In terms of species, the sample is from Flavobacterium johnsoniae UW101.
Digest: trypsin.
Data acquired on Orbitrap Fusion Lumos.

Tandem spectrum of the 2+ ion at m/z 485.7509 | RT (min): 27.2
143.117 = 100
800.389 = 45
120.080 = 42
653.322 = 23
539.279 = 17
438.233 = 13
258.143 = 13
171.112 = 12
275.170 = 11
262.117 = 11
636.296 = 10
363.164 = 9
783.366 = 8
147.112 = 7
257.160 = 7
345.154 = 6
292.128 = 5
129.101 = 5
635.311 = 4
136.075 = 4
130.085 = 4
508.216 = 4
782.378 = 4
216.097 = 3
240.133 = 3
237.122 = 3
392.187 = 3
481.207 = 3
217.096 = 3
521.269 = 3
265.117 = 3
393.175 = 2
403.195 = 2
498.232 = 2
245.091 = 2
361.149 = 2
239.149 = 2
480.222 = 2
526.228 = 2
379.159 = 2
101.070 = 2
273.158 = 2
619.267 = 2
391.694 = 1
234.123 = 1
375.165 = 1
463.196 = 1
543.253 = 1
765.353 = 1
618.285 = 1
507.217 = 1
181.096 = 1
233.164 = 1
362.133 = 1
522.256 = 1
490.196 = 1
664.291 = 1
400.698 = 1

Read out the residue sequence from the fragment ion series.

The neutral mass is 969.487 Da for the 2+ precursor at m/z 485.7509.

We read the y series from the C-terminus, starting from water plus a proton (19.018):
y1 147.112: +128.094 = K
y2 275.170: +128.058 = Q
y3 438.233: +163.063 = Y
y4 539.279: +101.046 = T
y5 653.322: +114.043 = N
y6 800.389: +147.067 = F
MH+ - last y ion: 170.11 = a gap that fits A + V, or G + L/I (order open)

These singly charged ions give only part of the sequence: [gap 170.11]FNTYQK.

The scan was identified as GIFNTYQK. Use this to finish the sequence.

GI weighs 170.106, for the gap of 170.11.
The peptide's calculated mass is 969.492 Da.

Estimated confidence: almost certain, 99%
Interpreted peaks: imm Q = 101.070; imm F = 120.080; y1-H2O = 129.101; y1-NH3 = 130.085; imm Y = 136.075; a2 = 143.117; y1 = 147.112; b2 = 171.112; NT internal = 216.097; FN-CO internal = 234.123; TY-CO internal = 237.122; y2-H2O = 257.160; y2-NH3 = 258.143; FN internal = 262.117; TY internal = 265.117; y2 = 275.170; YQ internal = 292.128; FNT-H2O internal = 345.154; NTY-H2O internal = 361.149; FNT internal = 363.164; TYQ-H2O internal = 375.165; NTY internal = 379.159; y6-H2O++ = 391.694; y6-NH3++ = 392.187; TYQ internal = 393.175; y6++ = 400.698; y3 = 438.233; NTYQ internal = 507.217; y4-H2O = 521.269; y4-NH3 = 522.256; FNTY internal = 526.228; y4 = 539.279; y5-H2O = 635.311; y5-NH3 = 636.296; y5 = 653.322; y6-H2O = 782.378; y6-NH3 = 783.366; y6 = 800.389